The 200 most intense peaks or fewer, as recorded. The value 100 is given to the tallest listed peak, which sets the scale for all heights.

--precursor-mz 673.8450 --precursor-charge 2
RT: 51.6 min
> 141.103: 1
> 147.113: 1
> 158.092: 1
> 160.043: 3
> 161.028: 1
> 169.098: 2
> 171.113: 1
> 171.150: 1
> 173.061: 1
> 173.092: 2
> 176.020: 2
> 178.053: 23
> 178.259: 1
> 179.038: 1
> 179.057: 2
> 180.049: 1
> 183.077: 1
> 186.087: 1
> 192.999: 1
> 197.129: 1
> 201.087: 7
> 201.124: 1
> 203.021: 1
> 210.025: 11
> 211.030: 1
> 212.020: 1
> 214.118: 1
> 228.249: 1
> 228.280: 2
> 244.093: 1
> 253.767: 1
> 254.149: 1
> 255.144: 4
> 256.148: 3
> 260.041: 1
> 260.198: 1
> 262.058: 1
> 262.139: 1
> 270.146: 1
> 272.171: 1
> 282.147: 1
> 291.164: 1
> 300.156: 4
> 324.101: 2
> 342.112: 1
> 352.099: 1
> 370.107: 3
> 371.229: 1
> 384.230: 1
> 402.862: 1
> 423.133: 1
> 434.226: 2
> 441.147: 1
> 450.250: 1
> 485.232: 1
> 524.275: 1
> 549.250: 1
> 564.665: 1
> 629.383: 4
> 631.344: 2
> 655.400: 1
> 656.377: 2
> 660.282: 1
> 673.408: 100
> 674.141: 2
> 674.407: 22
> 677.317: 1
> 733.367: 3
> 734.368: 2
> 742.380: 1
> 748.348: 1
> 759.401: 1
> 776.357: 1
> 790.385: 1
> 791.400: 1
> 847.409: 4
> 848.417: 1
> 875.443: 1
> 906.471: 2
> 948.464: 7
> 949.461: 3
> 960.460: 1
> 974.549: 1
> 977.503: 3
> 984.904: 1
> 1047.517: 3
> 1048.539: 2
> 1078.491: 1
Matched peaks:
147.113  y1+
262.139  y2+
434.226  y4+
549.250  y5+
677.317  y6+
790.385  y7+
847.409  y8+
948.464  y9+
1047.517  y10+
524.275  y10++
201.087  b2+
300.156  b3+
660.282  y6-NH3+
183.077  b2-H2O+
282.147  b3-H2O+
173.092  a2+
371.229  internal AVVT
848.417  y8+ iso1
949.461  y9+ iso1
Hits: {"EAVVTGIQDATDK": "99%"}
Mods: none; Formula: C56H95N15O23; Calculated monoisotopic mass: 1345.6725 Da; Mass error: +2.2 ppm; Cleavages seen: 10 of 12; Measured neutral mass: 1345.675 Da

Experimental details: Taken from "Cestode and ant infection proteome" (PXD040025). The origin of the sample is Temnothorax nylanderi. Protease used: trypsin. Mass spectrometer Q Exactive HF, fragmentation HCD.